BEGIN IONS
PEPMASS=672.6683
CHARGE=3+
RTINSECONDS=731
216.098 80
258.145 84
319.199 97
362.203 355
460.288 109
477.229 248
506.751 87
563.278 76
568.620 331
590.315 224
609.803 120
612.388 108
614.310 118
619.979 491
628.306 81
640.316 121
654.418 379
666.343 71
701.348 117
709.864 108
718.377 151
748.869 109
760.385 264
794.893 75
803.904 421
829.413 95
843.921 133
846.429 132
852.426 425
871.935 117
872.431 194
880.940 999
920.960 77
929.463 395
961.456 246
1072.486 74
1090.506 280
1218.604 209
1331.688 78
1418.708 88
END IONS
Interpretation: GTPGPSTSLKEN(deam)QQLDSQK
Posterior probability: 98%
Modified residues: deamidation on N12
Theoretical neutral mass: 2014.9807 Da
Precursor mass error: +1.2 ppm
Matched intensity: 80%
Bonds covered: 15 of 18
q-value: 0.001
Source protein: A-kinase anchor protein 4 (AKAP4, A0A8U0MUB6)
Observed mass: 2014.983 Da
Ions assigned: internal SQ (216.098), y2-NH3 (258.145), y3 (362.203), y4 (477.229), y5 (590.315), y10++ (609.803), y17+++ (619.979), y11++ (666.343), y6-NH3 (701.348), y12++ (709.864), y6 (718.377), y13++ (760.385), y14-H2O++ (794.893), y14++ (803.904), y7-NH3 (829.413), y15-NH3++ (843.921), y7 (846.429), y15++ (852.426), y16-H2O++ (871.935), y16-NH3++ (872.431), y16++ (880.940), y17-NH3++ (920.960), y17++ (929.463), y8 (961.456), y9-H2O (1072.486), y9 (1090.506), y10 (1218.604), y11 (1331.688), y12 (1418.708)

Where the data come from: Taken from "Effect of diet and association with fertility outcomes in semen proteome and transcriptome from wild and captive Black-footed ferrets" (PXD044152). The sample was obtained from Mustela nigripes. Recorded for this sample: material: semen (pooled by diet group); method: C18 nanoLC 60 min, Orbitrap Exploris 480, data-dependent acquisition. Digestion protease: trypsin.